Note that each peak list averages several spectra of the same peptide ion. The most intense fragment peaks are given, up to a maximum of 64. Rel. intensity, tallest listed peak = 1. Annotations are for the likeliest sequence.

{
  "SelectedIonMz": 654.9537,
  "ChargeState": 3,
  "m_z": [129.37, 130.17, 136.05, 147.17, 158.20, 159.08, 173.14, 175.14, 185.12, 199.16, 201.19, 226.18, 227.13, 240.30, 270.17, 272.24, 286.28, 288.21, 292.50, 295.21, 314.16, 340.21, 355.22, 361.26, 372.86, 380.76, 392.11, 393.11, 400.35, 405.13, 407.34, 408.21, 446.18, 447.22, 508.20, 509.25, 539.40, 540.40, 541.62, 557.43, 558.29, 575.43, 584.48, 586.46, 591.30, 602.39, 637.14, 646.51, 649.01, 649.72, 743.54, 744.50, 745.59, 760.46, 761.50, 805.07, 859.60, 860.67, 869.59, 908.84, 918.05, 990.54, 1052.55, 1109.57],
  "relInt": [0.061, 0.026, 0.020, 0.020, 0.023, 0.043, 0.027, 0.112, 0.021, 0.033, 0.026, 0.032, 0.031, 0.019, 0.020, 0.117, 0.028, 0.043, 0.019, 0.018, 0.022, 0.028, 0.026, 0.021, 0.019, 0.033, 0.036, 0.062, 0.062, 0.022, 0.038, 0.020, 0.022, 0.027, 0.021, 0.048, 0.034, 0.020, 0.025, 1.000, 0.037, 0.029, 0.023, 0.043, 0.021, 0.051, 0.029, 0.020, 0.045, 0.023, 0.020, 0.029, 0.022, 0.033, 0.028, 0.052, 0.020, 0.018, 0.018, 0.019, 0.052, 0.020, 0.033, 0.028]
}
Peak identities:
- Imm-W, 159.08
- y1, 175.14
- b2, 226.18
- y2, 272.24
- b3, 355.22
- y6(2+), 380.76
- y3, 400.35
- y6, 760.46
- y13(2+), 805.07
- y15(2+), 918.05
- y8, 990.54
Shortlist: {"KPESWDDDDDGTW(ox)KPR": "favoured", "KPESW(ox)DDDDDGTWKPR": "outside chance"}

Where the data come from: The material is from Zea mays. Fragmentation used: HCD. Expect fragment mass errors of up to 0.5 m/z.